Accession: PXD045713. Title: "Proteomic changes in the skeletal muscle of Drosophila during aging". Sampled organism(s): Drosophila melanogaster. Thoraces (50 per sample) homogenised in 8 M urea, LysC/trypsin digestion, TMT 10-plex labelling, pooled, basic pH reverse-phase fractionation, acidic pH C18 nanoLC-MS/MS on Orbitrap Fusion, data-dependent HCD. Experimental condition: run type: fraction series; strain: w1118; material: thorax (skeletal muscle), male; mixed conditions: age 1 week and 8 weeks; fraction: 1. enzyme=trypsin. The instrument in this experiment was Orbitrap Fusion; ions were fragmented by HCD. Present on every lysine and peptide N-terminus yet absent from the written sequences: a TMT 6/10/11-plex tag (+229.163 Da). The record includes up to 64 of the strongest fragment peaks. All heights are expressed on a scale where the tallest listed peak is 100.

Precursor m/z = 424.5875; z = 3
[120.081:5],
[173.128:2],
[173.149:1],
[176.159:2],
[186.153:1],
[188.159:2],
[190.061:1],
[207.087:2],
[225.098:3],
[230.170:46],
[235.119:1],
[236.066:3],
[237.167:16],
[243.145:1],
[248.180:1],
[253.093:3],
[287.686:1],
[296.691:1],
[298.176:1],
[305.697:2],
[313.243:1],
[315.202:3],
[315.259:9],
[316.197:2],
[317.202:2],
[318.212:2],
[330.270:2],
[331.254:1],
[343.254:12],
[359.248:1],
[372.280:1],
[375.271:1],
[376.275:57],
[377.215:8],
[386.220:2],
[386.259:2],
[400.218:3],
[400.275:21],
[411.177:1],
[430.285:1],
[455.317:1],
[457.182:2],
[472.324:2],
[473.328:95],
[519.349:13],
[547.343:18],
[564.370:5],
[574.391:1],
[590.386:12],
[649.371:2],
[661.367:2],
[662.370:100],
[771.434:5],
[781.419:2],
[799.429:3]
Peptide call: LGFDHPK, very strong
PTMs: only the fixed ones
Elemental formula: C54[13C]8H96N12[15N]2O14
Explained intensity: 85%
Backbone bonds with an ion: 6 of 6
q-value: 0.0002
Organism: Drosophila melanogaster
Measured neutral mass: 1270.741 Da
Matched peaks:
| m/z | ion |
|---|---|
| 662.37 | b4 |
| 473.33 | y2 |
| 376.28 | y1 |
| 230.17 | tag ion |
| 400.28 | b2 |
| 547.34 | b3 |
| 237.17 | y2 2+ |
| 519.35 | a3 |
| 343.25 | b1 |
| 315.26 | a1 |
| 771.43 | a5 |
| 120.08 | F immonium |
| 400.22 | b5 2+ |
| 225.10 | internal DH-CO |
| 799.43 | b5 |
| 253.09 | internal DH |
| 781.42 | b5-H2O |
| 457.18 | internal GFDH |
| 305.70 | y3 2+ |
| 359.25 | y1-NH3 |
| 235.12 | internal HP |
| 372.28 | a2 |
| 455.32 | y2-H2O |